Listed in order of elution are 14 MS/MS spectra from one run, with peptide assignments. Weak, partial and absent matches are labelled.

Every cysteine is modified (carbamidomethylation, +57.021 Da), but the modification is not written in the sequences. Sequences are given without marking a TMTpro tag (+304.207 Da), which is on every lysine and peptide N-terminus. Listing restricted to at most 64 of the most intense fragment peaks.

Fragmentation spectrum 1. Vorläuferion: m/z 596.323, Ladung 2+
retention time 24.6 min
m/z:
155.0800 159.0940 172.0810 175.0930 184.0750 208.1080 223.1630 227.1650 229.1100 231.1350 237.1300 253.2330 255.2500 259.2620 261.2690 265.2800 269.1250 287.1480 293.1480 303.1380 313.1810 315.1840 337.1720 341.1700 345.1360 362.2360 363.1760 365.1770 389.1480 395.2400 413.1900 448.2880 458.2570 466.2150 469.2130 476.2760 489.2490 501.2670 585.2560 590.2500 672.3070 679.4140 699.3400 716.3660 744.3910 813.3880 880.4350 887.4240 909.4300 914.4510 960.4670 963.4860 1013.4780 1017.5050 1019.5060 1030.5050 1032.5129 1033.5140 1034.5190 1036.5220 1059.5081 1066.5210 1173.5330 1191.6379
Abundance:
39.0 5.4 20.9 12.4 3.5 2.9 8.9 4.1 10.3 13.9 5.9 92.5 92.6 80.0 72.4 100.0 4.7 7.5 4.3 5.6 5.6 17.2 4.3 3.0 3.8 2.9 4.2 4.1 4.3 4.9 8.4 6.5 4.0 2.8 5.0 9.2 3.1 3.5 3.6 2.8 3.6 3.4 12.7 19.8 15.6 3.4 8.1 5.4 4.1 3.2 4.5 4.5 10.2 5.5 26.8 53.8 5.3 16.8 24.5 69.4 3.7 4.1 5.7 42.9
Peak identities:
y7 716.3660
b1 362.2360
b2 476.2760
b5 744.3910
y7-NH3 699.3400
y8-NH3 813.3880
a2 448.2880
parent 1191.6379
Top candidate: GNPGNVSSR (confidence 90%)
Mods: only the fixed ones
Formula: C42[13C]7H83N15[15N]2O17

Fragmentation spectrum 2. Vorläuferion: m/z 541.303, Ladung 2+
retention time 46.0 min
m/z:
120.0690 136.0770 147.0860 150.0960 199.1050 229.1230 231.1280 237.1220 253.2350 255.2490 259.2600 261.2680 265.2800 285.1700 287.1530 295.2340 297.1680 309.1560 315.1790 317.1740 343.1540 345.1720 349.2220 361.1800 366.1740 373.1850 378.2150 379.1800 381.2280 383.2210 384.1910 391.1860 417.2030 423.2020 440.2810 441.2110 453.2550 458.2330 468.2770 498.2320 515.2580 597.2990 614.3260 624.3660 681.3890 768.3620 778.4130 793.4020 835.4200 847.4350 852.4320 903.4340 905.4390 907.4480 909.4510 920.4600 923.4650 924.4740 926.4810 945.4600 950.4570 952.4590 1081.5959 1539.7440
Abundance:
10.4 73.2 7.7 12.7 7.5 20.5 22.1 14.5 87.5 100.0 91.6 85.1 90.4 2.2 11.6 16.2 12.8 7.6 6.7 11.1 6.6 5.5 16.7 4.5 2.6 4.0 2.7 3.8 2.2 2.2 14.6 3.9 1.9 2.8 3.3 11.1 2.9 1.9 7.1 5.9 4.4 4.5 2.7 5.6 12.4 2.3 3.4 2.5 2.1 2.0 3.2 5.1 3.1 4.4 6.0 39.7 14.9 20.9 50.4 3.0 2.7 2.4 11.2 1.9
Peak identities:
y4 458.2330
y5 515.2580
y6 614.3260
b1 468.2770
b3 624.3660
b4 681.3890
y3-NH3 384.1910
y4-NH3 441.2110
y5-NH3 498.2320
y6-NH3 597.2990
a1 440.2810
parent 1081.5959
imm Y 136.0770
Top candidate: YVGGPER (confidence 90%)
Mods: only the fixed ones
Formula: C42[13C]7H77N11[15N]2O14

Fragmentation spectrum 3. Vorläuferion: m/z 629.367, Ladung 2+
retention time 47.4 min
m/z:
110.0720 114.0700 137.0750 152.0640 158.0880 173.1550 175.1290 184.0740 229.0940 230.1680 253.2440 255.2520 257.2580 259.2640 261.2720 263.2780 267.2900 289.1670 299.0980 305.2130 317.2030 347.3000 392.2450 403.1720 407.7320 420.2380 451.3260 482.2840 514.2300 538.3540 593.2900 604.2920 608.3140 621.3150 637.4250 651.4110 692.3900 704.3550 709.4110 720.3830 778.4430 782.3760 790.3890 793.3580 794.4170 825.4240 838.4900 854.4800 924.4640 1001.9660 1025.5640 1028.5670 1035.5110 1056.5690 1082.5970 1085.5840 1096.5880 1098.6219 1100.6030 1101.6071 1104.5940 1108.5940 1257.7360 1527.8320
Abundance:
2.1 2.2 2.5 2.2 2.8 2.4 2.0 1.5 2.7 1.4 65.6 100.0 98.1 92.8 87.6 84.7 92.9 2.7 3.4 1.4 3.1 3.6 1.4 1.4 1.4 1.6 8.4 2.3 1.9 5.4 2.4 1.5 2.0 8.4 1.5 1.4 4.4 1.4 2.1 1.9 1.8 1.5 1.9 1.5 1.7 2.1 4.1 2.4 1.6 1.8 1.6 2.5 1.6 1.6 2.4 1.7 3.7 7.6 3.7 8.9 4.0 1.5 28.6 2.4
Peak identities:
y1 451.3260
y2 538.3540
y3 637.4250
b4 621.3150
b5 720.3830
a5 692.3900
parent 1257.7360
whole tag 305.2130
Top candidate: GDGSVSK (confidence 85%); else none of these (confidence 15%)
Mods: only the fixed ones
Formula: C41[13C]14H94N10[15N]4O18

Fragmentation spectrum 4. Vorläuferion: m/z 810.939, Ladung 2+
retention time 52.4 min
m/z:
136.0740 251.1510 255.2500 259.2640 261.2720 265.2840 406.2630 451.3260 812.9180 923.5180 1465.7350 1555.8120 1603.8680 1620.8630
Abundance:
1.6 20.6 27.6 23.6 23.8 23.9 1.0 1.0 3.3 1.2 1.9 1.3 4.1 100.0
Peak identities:
y1 451.3260
y5 923.5180
b1 406.2630
parent 1620.8630
imm Y 136.0740
Top candidate: TEYQQESK (confidence 90%)
Mods: only the fixed ones
Formula: C58[13C]14H115N13[15N]4O24
From protein: Family with sequence similarity 76, member A (LOC100764627, A0A8C2LNB4)
Position in protein: 43-50
Organism: Cricetulus griseus

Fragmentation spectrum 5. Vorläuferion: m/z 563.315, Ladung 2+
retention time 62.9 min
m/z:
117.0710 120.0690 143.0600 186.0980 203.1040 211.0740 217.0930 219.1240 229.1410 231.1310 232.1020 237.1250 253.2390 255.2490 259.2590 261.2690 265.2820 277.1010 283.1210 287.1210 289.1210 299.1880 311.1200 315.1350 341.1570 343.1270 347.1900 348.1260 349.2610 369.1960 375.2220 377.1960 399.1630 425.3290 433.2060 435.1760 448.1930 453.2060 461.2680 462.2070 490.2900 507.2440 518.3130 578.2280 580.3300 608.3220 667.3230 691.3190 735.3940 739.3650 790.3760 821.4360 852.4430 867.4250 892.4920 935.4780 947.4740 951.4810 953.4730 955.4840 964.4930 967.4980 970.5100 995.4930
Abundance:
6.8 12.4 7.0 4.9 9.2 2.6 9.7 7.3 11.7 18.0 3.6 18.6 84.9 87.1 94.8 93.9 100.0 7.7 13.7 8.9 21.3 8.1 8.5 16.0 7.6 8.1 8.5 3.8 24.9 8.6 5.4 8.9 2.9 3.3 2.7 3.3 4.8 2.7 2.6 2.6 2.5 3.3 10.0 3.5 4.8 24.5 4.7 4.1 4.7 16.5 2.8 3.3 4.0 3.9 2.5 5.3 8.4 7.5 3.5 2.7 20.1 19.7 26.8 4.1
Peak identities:
y4 518.3130
b3 608.3220
b4 739.3650
b5 852.4430
b2-H2O 461.2680
a3 580.3300
Top candidate: SSEMLVR (confidence 90%)
Mods: only the fixed ones
Formula: C41[13C]7H85N11[15N]2O15S
From protein: Kinesin light chain (Klc2, G3I2F0)
Position in protein: 556-562
Organism: Cricetulus griseus

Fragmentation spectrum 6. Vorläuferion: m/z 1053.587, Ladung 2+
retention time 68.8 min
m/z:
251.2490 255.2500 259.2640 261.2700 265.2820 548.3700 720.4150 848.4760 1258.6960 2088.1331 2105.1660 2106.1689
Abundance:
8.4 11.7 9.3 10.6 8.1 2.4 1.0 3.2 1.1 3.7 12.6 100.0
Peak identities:
y2 548.3700
y10 1258.6960
b4 720.4150
b5 848.4760
parent 2106.1689
Top candidate: SVTQQPGPEGTATPK (confidence 60%); else none of these (confidence 40%)

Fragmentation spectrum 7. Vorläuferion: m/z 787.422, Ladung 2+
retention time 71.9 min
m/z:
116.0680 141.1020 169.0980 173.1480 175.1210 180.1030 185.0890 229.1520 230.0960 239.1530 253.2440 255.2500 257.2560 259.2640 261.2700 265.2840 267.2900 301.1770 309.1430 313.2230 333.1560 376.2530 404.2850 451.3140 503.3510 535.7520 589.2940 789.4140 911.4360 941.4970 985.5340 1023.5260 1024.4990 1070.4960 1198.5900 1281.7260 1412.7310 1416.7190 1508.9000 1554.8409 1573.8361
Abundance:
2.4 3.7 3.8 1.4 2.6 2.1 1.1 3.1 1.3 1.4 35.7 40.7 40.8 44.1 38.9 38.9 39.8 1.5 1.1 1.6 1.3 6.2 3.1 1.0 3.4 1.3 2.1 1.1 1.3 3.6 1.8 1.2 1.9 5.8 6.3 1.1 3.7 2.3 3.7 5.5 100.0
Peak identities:
y1 175.1210
y5 589.2940
y9 941.4970
y11 1198.5900
b1 376.2530
b7 985.5340
parent 1573.8361
Top candidate: APCPAAIPSTER (confidence 90%)
Mods: only the fixed ones
Formula: C61[13C]7H113N17[15N]2O21S

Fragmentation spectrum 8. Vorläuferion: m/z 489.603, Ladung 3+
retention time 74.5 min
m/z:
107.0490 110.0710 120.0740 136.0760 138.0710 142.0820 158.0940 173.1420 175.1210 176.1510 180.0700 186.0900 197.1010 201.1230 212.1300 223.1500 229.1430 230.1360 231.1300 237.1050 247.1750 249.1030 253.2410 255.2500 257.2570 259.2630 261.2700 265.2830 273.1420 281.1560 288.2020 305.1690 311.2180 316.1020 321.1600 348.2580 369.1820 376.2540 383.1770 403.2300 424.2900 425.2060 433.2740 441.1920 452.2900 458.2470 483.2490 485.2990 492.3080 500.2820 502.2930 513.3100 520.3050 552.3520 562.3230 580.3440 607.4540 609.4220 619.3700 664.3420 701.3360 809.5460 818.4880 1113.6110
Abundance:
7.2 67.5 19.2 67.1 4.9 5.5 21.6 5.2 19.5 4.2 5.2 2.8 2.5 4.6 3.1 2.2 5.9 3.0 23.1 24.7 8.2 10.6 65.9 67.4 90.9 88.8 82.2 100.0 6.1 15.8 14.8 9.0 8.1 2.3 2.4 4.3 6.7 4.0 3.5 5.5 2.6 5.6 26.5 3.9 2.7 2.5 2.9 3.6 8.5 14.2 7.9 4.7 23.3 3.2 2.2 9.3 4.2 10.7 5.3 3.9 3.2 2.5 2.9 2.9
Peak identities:
y1 175.1210
y2 288.2020
y3 403.2300
y4 500.2820
b1 433.2740
b2 520.3050
b3 619.3700
y1-NH3 158.0940
y4-NH3 483.2490
b2-H2O 502.2930
a2 492.3080
imm Y 136.0760
Top candidate: QSVNAYPDLR (confidence 99%)
Mods: only the fixed ones
Formula: C58[13C]7H104N16[15N]2O20

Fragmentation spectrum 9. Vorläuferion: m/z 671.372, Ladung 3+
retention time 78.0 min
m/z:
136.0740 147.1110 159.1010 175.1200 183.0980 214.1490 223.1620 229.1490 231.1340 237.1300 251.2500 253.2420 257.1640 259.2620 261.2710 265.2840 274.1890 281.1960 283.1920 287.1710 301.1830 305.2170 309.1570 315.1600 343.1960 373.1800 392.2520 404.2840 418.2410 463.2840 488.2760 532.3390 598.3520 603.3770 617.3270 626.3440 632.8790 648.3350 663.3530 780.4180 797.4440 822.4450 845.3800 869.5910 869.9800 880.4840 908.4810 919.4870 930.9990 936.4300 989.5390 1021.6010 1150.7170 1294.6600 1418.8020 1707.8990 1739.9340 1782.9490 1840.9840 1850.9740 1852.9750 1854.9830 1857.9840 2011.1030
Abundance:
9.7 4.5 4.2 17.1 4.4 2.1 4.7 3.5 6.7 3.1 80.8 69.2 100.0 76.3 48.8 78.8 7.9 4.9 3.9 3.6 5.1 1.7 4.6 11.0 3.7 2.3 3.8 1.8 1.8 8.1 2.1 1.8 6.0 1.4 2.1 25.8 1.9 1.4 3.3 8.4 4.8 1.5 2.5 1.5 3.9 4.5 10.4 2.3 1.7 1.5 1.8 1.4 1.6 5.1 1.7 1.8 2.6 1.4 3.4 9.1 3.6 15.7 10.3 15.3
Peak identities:
y1 175.1200
y2 274.1890
y4 488.2760
y5 617.3270
b1 404.2840
b3 603.3770
b5 1150.7170
b6++ 632.8790
b10++ 869.9800
b11++ 919.4870
y2-NH3 257.1640
y7-NH3 845.3800
whole tag 305.2170
Top candidate: VAQDKNMEVDVR (confidence 99%)
Mods: only the fixed ones
Formula: C73[13C]14H148N20[15N]4O27S
From protein: Sphingosine-1-phosphate lyase 1 (Sgpl1, A0A9J7F126)
Position in protein: 327-338
Organism: Cricetulus griseus

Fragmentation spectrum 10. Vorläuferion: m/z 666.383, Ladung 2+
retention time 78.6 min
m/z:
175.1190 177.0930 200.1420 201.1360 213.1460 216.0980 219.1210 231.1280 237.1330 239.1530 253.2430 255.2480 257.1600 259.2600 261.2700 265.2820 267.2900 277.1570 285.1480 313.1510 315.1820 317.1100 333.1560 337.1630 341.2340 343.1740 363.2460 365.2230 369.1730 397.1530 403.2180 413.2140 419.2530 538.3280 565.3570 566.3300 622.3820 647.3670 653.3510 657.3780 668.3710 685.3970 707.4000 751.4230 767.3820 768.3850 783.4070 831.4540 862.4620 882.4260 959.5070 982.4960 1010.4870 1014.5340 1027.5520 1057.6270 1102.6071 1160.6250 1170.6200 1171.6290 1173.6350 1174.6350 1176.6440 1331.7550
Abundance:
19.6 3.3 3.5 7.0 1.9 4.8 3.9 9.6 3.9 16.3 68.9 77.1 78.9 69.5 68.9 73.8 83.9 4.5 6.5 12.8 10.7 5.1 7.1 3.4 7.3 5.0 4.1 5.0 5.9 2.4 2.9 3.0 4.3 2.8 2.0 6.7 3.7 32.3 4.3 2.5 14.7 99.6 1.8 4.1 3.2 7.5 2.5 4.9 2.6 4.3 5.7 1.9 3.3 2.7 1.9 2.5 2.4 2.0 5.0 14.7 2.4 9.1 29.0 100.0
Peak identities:
y1 175.1190
y6 685.3970
b4 647.3670
b6 831.4540
b7 959.5070
y2-NH3 257.1600
y6-NH3 668.3710
y7-NH3 783.4070
parent-H2O++ 657.3780
parent 1331.7550
internal PSQ 313.1510
Top candidate: GLGDPSQVVR (confidence 90%)
Mods: only the fixed ones
Formula: C51[13C]7H99N15[15N]2O18

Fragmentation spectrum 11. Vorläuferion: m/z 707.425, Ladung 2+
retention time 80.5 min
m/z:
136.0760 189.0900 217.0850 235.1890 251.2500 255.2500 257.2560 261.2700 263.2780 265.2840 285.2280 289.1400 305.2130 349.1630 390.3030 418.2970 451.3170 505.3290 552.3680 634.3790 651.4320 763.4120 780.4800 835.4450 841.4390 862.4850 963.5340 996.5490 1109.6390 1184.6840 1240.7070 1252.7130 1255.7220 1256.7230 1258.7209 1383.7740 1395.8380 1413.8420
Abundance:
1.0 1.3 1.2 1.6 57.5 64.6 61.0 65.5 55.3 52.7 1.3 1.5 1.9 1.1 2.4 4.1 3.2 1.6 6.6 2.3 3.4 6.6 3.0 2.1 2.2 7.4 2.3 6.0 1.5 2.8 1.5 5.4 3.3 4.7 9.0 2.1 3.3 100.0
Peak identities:
y1 451.3170
y2 552.3680
y3 651.4320
y4 780.4800
y6 996.5490
b1 418.2970
b2 505.3290
b3 634.3790
b4 763.4120
b5 862.4850
b6 963.5340
a1 390.3030
parent 1413.8420
whole tag 305.2130
Top candidate: LSEEVTK (confidence 90%)
Mods: only the fixed ones
Formula: C50[13C]14H110N10[15N]4O20
From protein: Caspase-8 (Casp8, B2CMK5)
Position in protein: 108-114
Organism: Cricetulus griseus

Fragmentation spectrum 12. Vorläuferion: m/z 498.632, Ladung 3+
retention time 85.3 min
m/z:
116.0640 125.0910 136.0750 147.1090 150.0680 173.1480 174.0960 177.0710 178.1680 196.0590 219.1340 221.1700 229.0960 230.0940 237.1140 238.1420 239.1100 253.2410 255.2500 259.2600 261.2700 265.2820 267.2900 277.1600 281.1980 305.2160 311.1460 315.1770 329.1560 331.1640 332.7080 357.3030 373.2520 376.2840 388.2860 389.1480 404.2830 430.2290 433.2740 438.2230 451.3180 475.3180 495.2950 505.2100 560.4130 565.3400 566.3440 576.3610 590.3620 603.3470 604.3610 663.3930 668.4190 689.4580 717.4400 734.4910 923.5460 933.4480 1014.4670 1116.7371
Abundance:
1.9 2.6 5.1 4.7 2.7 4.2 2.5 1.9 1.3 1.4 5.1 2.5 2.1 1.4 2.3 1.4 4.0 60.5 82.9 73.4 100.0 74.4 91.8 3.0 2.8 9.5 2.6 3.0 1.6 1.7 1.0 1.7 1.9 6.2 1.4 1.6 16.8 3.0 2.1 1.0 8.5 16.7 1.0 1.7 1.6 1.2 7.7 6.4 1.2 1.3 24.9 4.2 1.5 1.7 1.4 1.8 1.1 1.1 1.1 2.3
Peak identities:
y1 451.3180
y2 566.3440
y3 663.3930
b1 404.2830
b2 475.3180
b3 604.3610
b4 717.4400
a1 376.2840
a3 576.3610
Top candidate: VAELNPDK (confidence 90%)
Mods: only the fixed ones
Formula: C54[13C]14H114N12[15N]4O20

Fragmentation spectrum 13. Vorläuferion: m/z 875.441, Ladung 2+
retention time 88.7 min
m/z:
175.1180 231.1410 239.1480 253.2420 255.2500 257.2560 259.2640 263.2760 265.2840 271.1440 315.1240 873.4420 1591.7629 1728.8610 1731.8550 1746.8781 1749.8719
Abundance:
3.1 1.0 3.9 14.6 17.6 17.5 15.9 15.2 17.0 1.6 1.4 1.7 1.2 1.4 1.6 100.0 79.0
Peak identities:
y1 175.1180
parent 1749.8719
Top candidate: INSSAYSSAFENR (confidence 60%); else none of these (confidence 40%)

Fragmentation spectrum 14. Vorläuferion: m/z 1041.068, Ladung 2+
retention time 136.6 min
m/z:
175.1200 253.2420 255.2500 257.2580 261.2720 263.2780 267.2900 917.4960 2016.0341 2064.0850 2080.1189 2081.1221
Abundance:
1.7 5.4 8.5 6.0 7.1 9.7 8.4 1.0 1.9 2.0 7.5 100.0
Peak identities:
y1 175.1200
parent 2081.1221
Top candidate: IQYELVDISQDNALR (confidence 60%); else none of these (confidence 40%)

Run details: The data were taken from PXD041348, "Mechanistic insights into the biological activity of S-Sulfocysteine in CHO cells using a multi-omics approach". Sample from Cricetulus griseus. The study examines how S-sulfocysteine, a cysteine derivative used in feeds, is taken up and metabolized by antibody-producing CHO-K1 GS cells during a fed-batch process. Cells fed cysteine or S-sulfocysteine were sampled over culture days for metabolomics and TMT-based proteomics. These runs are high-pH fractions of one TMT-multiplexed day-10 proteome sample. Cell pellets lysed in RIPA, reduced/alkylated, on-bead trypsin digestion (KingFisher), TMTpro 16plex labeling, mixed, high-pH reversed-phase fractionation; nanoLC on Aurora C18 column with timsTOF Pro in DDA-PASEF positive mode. The sample: run type: fraction series; strain: CHO-K1 GS; material: cells; extract: tryptic peptides, high pH reversed-phase fraction; fraction: fraction 2. enzyme=trypsin. Tandem mass spectra were obtained on timsTOF Pro.